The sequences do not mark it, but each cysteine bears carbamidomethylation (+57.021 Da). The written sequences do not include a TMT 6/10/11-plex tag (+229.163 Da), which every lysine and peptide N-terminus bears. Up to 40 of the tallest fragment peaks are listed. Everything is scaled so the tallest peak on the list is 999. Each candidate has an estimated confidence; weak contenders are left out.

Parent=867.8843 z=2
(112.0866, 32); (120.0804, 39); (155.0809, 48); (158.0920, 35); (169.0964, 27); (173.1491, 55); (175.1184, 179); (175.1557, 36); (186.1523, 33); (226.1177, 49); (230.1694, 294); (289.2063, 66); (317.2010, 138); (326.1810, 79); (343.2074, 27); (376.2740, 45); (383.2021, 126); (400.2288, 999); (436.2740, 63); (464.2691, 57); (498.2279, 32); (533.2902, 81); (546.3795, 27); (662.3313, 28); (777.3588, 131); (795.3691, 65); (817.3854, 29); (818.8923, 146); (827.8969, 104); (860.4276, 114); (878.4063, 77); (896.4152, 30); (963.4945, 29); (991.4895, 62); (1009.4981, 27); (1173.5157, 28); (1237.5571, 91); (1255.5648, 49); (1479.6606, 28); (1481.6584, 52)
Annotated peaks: 112.0866 [imm R-NH3] | 120.0804 [imm F] | 155.0809 [internal GP] | 158.0920 [y1-NH3+] | 169.0964 [internal PA] | 175.1184 [y1+] | 226.1177 [internal GPA] | 230.1694 [cleaved tag] | 289.2063 [a1+] | 317.2010 [b1+] | 326.1810 [y3-NH3+] | 343.2074 [y3+] | 383.2021 [y4-NH3+] | 400.2288 [y4+] | 436.2740 [a2+] | 464.2691 [b2+] | 498.2279 [y5-NH3+] | 533.2902 [b3-H3PO4+] | 662.3313 [b4-H3PO4+] | 777.3588 [b5-H3PO4+] | 818.8923 [parent-H3PO4++] | 860.4276 [y8+] | 878.4063 [b6-H3PO4+] | 991.4895 [b7-H3PO4+] | 1173.5157 [y11-H3PO4+] | 1237.5571 [b9-H3PO4+]
Peptide matches:
1. SFS[+79.9663]EDTLMDGPAR: 0.98
Mods: phosphorylation on S3; Matched intensity: 83%; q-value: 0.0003; Source protein: SH2 domain-containing protein 3A (SH2D3A, Q9BRG2); Neutral mass: 1733.754 Da; Order taken from the database: S3-D5, T6-D9, P11-A12

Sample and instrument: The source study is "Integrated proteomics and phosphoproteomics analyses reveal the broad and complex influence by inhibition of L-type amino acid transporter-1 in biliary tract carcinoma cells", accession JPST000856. In terms of species, the sample is from Homo sapiens. The sample: strain: HuCCT1; material: biliary tract cancer cells; extract: IMAC phosphopeptide enrichment. Digest: trypsin. MS/MS acquired on Q Exactive.